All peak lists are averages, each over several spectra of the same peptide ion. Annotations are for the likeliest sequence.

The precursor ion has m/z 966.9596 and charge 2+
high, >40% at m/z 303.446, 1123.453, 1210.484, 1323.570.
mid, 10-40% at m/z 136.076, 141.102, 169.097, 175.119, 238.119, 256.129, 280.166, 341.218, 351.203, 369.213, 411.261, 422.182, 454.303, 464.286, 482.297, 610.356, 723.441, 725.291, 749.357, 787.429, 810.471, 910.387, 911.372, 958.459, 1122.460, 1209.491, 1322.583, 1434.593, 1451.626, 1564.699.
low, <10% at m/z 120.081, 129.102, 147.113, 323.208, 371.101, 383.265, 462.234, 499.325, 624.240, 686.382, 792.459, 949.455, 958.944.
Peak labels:
y9 1123.453
y10 1210.484
y11 1323.570
y12 1451.626
b4 369.213
b6 610.356
b5 482.297
y7 911.372
a5 454.303
b3 256.129
b4-H2O 351.203
a4 341.218
b7 723.441
y3 422.182
int(PSLL) 411.261
y13 1564.699
precursor-NH3²⁺ 958.459
b2 169.097
y12-NH3 1434.593
a2 141.102
b8 810.471
b5-H2O 464.286
b3-H2O 238.119
y6 725.291
y1 175.119
b8-H2O 792.459
y5 624.240
Putative peptide: APSLLQLSPDWTSN[Deamidated]SC[Carbamidomethyl]R (0.99)
PTMs: deamidation on N14 and carbamidomethylation on C16
Elemental formula: C82H129N23O29S
Share of listed intensity explained: 70%
Bonds covered: 12 of 16
Order not shown by the fragments: A1-P2, P9-D10, S13-N14, S15-C16

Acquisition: Sample: Escherichia coli. Frag. method: HCD.